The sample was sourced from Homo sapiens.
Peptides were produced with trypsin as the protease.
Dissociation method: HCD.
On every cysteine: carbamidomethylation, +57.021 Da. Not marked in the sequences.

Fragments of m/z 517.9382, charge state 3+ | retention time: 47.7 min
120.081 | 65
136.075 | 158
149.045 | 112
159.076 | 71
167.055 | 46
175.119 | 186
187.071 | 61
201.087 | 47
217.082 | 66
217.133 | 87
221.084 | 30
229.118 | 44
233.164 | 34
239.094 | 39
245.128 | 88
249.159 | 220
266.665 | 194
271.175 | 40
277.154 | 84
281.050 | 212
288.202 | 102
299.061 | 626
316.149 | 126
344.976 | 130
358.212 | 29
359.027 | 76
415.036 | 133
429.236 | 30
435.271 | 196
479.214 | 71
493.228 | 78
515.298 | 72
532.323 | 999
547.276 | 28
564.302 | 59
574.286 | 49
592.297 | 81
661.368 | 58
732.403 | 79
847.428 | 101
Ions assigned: y1 +R (175.119) | y2 +I (288.202) | y3 +F (435.271) | y4 +P (532.323) | y4^2 (266.665) | y5 +E (661.368) | y6 +A (732.403) | y7 +D (847.428) | b2 +YI (277.154) | b4 +TD (493.228) | b5 +V (592.297) | y2-NH3 (271.175) | y4-NH3 (515.298) | b5-H2O (574.286) | a2 (249.159) | a5 (564.302) | int(DA-CO) (159.076) | int(DA) (187.071) | int(AE) (201.087) | int(TD) (217.082) | int(PF-CO) (217.133) | int(ID) (229.118) | int(PF) (245.128) | int(TDV) (316.149) | int(PFI) (358.212) | int(ITDV) (429.236) | F immonium (120.081) | Y immonium (136.075)
Proposed peptides:
1) YITDVIDAEPFIR (prob. 0.99)
Chemical formula: C72H110N16O22
Monoisotopic mass: 1550.7981 Da
Matched intensity: 69%
Backbone bonds with an ion: 10 of 12
Protein: Kelch-like protein 12 (KLHL12, Q53G59)
Position in protein: 231-243
Protein's organism: Homo sapiens